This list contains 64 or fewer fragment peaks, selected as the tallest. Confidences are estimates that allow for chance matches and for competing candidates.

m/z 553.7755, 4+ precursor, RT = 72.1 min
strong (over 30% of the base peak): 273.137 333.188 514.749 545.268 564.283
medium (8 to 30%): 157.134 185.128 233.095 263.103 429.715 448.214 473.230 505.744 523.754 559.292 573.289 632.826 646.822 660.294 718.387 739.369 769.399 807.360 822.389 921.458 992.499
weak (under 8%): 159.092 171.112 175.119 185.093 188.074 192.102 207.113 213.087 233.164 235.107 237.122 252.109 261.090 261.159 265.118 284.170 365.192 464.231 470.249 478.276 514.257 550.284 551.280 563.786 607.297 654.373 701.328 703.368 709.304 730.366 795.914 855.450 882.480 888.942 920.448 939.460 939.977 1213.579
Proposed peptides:
1. HNLIN[+0.9840]HQSTVFLFDPDTGR [high, 95%]
Theoretical neutral mass: 2211.0709 Da; Share of listed intensity explained: 61%; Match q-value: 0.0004; Organism: Paracoccus denitrificans
Assignments: {"545.268": "y5", "273.137": "y5^2", "514.749": "b9-H2O^2", "564.283": "b10-H2O^2", "333.188": "y3", "573.289": "b10^2", "646.822": "b11^2", "660.294": "y6", "448.214": "y4", "523.754": "b9^2", "807.360": "y7", "473.230": "b8^2", "263.103": "internal FD", "429.715": "b7^2", "175.119": "y1", "252.109": "b2", "233.164": "internal FL-CO", "703.368": "b12^2", "235.107": "internal FD-CO", "730.366": "b6", "213.087": "internal DP", "920.448": "y8", "185.093": "internal DP-CO", "261.159": "internal FL", "478.276": "b4", "365.192": "b3"}

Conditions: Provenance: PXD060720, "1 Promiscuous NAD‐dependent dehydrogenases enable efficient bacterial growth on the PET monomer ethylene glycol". The sample was prepared from Paracoccus denitrificans SD1. Sample details: material: cells. Protease: trypsin. The instrument in this experiment was Orbitrap Exploris 480; ions were fragmented by HCD.